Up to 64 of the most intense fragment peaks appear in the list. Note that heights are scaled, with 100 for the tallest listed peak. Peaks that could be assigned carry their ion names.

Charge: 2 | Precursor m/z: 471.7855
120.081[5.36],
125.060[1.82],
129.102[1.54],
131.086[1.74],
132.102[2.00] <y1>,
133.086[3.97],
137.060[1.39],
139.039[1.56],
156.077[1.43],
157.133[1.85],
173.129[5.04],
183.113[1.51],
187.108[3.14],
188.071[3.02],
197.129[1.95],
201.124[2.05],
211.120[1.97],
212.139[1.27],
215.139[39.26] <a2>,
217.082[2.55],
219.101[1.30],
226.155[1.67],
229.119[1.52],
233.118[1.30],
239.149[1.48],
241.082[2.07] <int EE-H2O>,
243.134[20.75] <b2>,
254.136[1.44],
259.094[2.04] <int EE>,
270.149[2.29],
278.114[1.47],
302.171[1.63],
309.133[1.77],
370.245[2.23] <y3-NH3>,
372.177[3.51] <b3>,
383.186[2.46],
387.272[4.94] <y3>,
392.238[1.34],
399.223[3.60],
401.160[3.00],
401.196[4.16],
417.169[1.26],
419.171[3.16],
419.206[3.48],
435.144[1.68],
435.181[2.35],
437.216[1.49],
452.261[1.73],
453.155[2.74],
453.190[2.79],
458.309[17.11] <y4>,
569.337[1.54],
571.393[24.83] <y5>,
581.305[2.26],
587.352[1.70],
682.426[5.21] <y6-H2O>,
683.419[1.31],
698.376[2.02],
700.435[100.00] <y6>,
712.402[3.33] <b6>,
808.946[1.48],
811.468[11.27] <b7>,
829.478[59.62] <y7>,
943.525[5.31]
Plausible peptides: {"IEELARVL": "99%"}
Mods: none
Monoisotopic mass: 941.5546 Da
Error: +2.0 ppm
Matched intensity: 73%
Bond coverage: 7 of 7
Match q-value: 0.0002
Source protein: Terminal uridylyltransferase 7 (TUT7, Q5VYS8)
Residues: 1080-1087
Neutral mass: 941.556 Da
Stretches of unproven order: none

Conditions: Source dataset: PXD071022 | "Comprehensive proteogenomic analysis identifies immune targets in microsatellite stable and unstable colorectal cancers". The sample was sourced from Homo sapiens. Experimental condition: material: primary tumor tissue (large intestine); clinical group: colorectal adenocarcinoma; extract: HLA class I peptides (W6/32 immunoprecipitation). Proteolytic digestion was not part of the sample preparation. Spectrometer: Orbitrap Ascend.